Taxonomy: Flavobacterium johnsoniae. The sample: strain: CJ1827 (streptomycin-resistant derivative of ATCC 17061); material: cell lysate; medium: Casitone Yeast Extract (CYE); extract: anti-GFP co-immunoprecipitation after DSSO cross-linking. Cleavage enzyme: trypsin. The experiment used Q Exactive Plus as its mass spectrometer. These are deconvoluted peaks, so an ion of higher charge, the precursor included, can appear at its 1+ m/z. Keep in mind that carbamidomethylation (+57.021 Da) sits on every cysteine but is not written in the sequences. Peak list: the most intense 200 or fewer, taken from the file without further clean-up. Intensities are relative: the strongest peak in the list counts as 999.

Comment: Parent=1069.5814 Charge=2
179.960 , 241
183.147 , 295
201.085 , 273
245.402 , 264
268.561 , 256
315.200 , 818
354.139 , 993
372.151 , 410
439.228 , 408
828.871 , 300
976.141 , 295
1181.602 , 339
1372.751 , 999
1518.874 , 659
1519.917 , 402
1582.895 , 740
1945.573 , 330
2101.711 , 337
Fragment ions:
* 315.200 = y3+
* 1372.751 = y12+
* 1582.895 = y14+
* 372.151 = b3+
* 354.139 = b3-H2O+
ID: EQNLAPLPFEM[Oxidation]PLTLIPAK (0.60)